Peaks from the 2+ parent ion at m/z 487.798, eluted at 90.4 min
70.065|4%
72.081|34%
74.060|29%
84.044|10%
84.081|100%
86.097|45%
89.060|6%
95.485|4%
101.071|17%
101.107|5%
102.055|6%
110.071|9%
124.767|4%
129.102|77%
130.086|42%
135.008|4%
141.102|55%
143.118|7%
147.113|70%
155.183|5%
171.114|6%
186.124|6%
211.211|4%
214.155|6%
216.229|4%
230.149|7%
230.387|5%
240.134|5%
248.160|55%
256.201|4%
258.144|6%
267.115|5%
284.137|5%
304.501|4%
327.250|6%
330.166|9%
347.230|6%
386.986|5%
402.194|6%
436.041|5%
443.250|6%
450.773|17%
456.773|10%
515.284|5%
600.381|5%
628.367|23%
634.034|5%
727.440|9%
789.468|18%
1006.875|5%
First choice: (cam)-KSEILVTK, probability 55%; K(cam)SEILVTK, probability 35%
Same sequence; the site is what is uncertain.
Annotation (first sequence): 147.113: y1 +K; 248.160: y2 +T; 347.230: y3 +V; 789.468: y7; 186.124: b1 +(cam)-K; 402.194: b3 +SE; 515.284: b4 +I; 258.144: b4^2; 628.367: b5 +L; 727.440: b6 +V; 129.102: y1-H2O; 130.086: y1-NH3; 230.149: y2-H2O; 330.166: int. SEI; 443.250: int. SEIL; 72.081: imm(V); 74.060: imm(T); 84.044: imm(E-H2O); 84.081: imm(K-NH3); 86.097: imm(L/I); 101.107: imm(K); 102.055: imm(E)

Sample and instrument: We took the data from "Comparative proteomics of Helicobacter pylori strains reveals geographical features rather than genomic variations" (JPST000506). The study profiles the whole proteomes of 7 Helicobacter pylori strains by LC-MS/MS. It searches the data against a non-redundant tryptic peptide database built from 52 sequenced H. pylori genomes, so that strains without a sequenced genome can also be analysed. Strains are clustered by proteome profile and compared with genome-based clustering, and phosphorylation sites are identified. The sample: organism: Helicobacter pylori. Protein cleavage by trypsin.